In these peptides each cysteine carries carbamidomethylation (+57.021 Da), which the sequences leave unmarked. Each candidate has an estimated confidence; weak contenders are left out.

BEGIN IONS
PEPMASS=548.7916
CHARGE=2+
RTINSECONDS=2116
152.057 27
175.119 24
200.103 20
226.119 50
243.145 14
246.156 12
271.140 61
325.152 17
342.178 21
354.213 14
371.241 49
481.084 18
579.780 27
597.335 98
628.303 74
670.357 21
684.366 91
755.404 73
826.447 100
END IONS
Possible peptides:
#1 AAQAASPEPVR - high, 99%
Monoisotopic mass: 1095.5673 Da | Matched intensity: 72% | Bond coverage: 6 of 10 | Order not shown by the fragments: A1-Q3, P7-E8, P9-V10
Identified fragments:
m/z 175.119: y1+
m/z 200.103: internal AQ
m/z 243.145: a3+
m/z 271.140: b3+
m/z 325.152: b4-NH3+
m/z 342.178: b4+
m/z 354.213: y3-NH3+
m/z 371.241: y3+
m/z 597.335: y5+
m/z 684.366: y6+
m/z 755.404: y7+
m/z 826.447: y8+

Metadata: Species in the dataset: Alteromonas macleodii and Ruegeria pomeroyi DSS-3. The sample was digested using trypsin. MS instrument: Orbitrap Fusion.